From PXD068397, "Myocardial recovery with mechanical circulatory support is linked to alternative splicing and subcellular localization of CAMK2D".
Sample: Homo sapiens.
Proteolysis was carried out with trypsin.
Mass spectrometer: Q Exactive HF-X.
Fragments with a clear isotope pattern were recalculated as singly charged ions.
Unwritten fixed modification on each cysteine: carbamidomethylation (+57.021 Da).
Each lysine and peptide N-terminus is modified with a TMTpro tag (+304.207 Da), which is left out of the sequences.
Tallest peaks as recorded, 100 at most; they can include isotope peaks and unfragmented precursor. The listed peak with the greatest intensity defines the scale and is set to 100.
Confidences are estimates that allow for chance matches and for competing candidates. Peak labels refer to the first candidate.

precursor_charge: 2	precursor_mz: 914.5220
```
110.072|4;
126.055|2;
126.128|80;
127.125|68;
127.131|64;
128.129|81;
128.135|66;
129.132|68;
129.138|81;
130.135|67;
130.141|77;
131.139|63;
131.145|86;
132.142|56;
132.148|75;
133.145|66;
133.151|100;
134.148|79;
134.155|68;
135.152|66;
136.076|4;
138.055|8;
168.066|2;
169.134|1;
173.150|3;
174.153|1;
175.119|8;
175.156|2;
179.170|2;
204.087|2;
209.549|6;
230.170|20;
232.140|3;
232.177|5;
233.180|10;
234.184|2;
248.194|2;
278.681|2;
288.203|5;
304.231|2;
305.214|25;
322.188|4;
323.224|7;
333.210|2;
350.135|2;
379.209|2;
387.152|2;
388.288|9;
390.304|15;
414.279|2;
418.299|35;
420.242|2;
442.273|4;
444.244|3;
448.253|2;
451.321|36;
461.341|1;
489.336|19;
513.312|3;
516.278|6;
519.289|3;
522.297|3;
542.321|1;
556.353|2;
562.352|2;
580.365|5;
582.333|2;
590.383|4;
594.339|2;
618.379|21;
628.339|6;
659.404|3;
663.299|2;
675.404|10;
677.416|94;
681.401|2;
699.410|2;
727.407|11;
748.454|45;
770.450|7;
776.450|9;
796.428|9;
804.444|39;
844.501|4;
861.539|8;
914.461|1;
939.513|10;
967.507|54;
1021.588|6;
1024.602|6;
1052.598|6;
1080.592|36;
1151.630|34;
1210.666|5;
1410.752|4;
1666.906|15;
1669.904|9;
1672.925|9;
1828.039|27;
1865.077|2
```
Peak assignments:
451.321 y1
580.365 y2
677.416 y3
748.454 y4
861.539 y5
1024.602 y6
1210.666 y8
1410.752 y10
418.299 b1
489.336 b2
618.379 b3
675.404 b4
804.444 b5
967.507 b6
1080.592 b7
1151.630 b8
562.352 y2-H2O
659.404 y3-H2O
390.304 a1
461.341 a2
590.383 a3
776.450 a5
939.513 a6
1052.598 a7
1828.039 p
350.135 int. GEY
387.152 int. AQ[Deamidated]GE
136.076 imm(Y)
305.214 cleaved tag
126.128 reporter
127.125 reporter
127.131 reporter
128.129 reporter
128.135 reporter
129.132 reporter
129.138 reporter
130.135 reporter
130.141 reporter
131.139 reporter
131.145 reporter
132.142 reporter
132.148 reporter
133.145 reporter
133.151 reporter
134.148 reporter
134.155 reporter
135.152 reporter
Rank 1: LAQ[Deamidated]GEYIAPEK
Confidence: 0.99
Other candidates: none close
Modifications: deamidation on Q3; Molecular formula: C71[13C]14H136N14[15N]4O25; Theoretical neutral mass: 1827.0275 Da; Precursor mass error: +1.1 ppm; Measured neutral mass: 1827.029 Da; Residues the ladder does not order: none